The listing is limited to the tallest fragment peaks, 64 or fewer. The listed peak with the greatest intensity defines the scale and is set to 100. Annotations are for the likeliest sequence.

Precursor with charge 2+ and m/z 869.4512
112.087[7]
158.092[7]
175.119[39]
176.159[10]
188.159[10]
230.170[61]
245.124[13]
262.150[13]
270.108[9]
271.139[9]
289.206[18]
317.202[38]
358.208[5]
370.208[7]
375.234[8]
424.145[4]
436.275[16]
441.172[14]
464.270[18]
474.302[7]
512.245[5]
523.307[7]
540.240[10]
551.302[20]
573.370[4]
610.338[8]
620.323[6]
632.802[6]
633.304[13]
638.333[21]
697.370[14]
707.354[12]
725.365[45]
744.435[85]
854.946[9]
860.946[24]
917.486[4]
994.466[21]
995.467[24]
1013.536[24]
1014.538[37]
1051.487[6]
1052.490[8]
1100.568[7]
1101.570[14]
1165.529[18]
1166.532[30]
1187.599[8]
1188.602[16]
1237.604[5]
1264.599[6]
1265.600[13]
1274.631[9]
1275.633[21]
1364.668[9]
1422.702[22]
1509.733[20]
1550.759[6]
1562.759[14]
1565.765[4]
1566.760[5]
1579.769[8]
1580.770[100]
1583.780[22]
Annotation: 175.119 (y1) | 262.150 (y2) | 375.234 (y3) | 474.302 (y4) | 573.370 (y5) | 744.435 (y7) | 1013.536 (y10) | 1100.568 (y11) | 1187.599 (y12) | 1274.631 (y13) | 317.202 (b1) | 464.270 (b2) | 551.302 (b3) | 638.333 (b4) | 725.365 (b5) | 994.466 (b8) | 1051.487 (b9) | 1165.529 (b10) | 1264.599 (b11) | 158.092 (y1-NH3) | 245.124 (y2-NH3) | 358.208 (y3-NH3) | 620.323 (b4-H2O) | 707.354 (b5-H2O) | 289.206 (a1) | 436.275 (a2) | 523.307 (a3) | 610.338 (a4) | 697.370 (a5) | 270.108 (int. PGD) | 271.139 (int. GNV) | 370.208 (int. GNVV) | 441.172 (int. PGDGN) | 540.240 (int. PGDGNV) | 112.087 (R-NH3 immonium) | 230.170 (whole tag) | 995.467 (b8 13C) | 1052.490 (b9 13C)
ID: (tmt)-SFSSSPGDGNVVISR
Conf.: 0.99
Modifications: a TMT 6/10/11-plex tag on the N-terminus
Calculated mass: 1736.8896 Da
Precursor error: -1.0 ppm
Intensity explained: 60%
Bond coverage: 12 of 14
Protein match: Bomanin bicipital 3, isoform A (BomBc3, Q9VD48)
Position in protein: 51-65
Neutral mass: 1736.888 Da

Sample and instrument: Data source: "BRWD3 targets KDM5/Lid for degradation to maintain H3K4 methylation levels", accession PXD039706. Taxon: Drosophila melanogaster. Sample conditions: material: embryos; time: 18-24 h after egg laying; extract: anti-HA immunoprecipitation; mixed conditions: BRWD3-HA IP and Oregon-R control IP, 3 replicates each. The digest was prepared with trypsin. Fragmentation: HCD; instrument: Orbitrap Fusion.